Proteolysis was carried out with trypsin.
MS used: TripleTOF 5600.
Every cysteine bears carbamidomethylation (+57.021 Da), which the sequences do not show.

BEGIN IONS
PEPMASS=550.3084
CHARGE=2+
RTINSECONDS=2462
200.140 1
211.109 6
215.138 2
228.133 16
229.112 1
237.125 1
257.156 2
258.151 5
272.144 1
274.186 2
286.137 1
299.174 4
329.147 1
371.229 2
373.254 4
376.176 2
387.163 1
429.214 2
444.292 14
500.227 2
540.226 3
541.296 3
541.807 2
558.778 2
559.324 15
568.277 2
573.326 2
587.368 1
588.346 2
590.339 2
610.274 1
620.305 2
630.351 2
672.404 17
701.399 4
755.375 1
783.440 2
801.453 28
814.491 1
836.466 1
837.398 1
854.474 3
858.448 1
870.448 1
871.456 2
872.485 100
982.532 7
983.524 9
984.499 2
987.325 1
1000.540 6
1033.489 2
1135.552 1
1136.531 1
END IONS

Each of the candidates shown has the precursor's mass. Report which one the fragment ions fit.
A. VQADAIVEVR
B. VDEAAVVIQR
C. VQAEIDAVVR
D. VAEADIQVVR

Answer: C
The b and y ion matches total 6 for A, 1 for B, 11 for C and 3 for D.

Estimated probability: 99%
Assignments: y8 (872.485); y7 (801.453); y6 (672.404); b2 (228.133); y5 (559.324); y4 (444.292); y9-NH3 (983.524); y9-H2O (982.532); y9 (1000.540); b2-NH3 (211.109); y3 (373.254); b3 (299.174); y8-H2O (854.474); b5 (541.296); y2 (274.186); y2-NH3 (257.156); y7-H2O (783.440); a2 (200.140); DAV internal (286.137); QAE internal (329.147)